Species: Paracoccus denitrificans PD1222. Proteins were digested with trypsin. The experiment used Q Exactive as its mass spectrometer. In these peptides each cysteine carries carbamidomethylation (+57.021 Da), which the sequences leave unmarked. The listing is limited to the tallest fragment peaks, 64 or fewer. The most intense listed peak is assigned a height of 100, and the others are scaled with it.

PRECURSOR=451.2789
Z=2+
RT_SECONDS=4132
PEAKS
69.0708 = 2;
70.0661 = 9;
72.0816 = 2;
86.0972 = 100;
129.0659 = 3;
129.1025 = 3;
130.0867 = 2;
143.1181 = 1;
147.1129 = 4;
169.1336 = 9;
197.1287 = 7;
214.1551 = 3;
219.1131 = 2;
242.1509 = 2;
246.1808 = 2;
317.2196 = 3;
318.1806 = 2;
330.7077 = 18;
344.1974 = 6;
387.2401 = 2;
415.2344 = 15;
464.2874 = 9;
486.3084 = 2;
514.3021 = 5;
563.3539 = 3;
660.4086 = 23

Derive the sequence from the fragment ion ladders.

The precursor at m/z 451.2789 with charge 2+ has a neutral mass of 900.543 Da.

y series, C-terminal residue first, counted from water plus a proton (19.018):
y1 147.1129: +128.0951 = K
y2 246.1808: +99.0679 = V
y3 317.2196: +71.0388 = A
y4 464.2874: +147.0678 = F
y5 563.3539: +99.0665 = V
y6 660.4086: +97.0547 = P
Last y ion to whole peptide (MH+): 241.14 = a gap (could be L/I + Q, in either order)

b series (read from the N-terminus; start 1.007, a proton):
b? 129.0659: +128.0586 = a gap (could be Q, or A + G, in either order)
b? 242.1509: +113.0850 = L/I

That gives (128.0586 Da)LPVFAVK; these steps do not settle the rest. I and L are not distinguished.

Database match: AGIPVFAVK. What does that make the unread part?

128.0586: AG, 128.059 by calculation
Peptide mass: 900.543 Da (calculated).

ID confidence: high, 99%
Assignments: {"y1": 147.1129, "y2": 246.1808, "y3": 317.2196, "y4": 464.2874, "y5": 563.3539, "y6": 660.4086, "y6^2": 330.7077, "b2": 129.0659, "b3": 242.1509, "y1-H2O": 129.1025, "y1-NH3": 130.0867, "a3": 214.1551, "internal PV-CO": 169.1336, "internal PV": 197.1287, "internal FA": 219.1131, "internal VFA": 318.1806, "internal PVF": 344.1974, "internal PVFA": 415.2344, "internal PVFAV": 514.3021, "immonium P": 70.0661, "immonium V": 72.0816, "immonium L/I": 86.0972}